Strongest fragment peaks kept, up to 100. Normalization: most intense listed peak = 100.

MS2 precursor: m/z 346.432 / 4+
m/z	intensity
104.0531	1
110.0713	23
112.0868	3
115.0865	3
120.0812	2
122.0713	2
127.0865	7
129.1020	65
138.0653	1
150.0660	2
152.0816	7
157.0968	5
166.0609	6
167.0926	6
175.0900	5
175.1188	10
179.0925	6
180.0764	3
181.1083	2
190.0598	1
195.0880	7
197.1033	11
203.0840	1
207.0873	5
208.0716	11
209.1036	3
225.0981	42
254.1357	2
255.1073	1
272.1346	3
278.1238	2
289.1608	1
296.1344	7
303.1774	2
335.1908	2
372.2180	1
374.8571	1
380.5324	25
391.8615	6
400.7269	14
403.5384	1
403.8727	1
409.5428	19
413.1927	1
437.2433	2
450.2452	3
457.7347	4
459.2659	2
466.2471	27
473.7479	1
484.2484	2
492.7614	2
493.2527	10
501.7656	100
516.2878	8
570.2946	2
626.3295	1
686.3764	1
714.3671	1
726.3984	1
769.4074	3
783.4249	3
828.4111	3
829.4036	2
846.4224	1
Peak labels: y1+ 175.1188; y2+ 289.1608; y4+ 459.2659; y5+ 516.2878; y7++ 372.2180; y8++ 400.7269; y9++ 466.2471; y10++ 501.7656; y11++ 570.2946; y11+++ 380.5324; y12+++ 409.5428; b2+ 157.0968; b13+++ 403.5384; y2-NH3+ 272.1346; y6-NH3++ 335.1908; y7-NH3+ 726.3984; y8-NH3+ 783.4249; y9-NH3++ 457.7347; y10-NH3++ 493.2527; a2+ 129.1020; internal-AM-CO 175.0900; internal-HA-CO 181.1083; internal-SH-CO 197.1033; internal-AM 203.0840; internal-SH-H2O 207.0873; internal-HA 209.1036; internal-SH 225.0981; internal-SHA-H2O 278.1238; internal-SHA 296.1344; Imm-M 104.0531; Imm-H 110.0713; Imm-R-NH3 112.0868; b13+++ M+1 403.8727
Putative peptide: GVSHAMGGR(me)GGINR (99%)
Modified residues: methylation on R9
Chemical formula: C55H95N23O17S
Calculated monoisotopic mass: 1381.6997 Da
Matched intensity: 81%
Bonds covered: 10 of 13
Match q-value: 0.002
Protein match: Nucleoprotein TPR (TPR, P12270)
Residues: 2346-2359
Taxon: Homo sapiens
Order not shown by the fragments: G1-V2, G8-R9, G11-I12

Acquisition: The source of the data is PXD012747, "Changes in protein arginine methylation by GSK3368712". Sampled organism(s): Homo sapiens. Enzyme: trypsin. Ion dissociation was performed by HCD.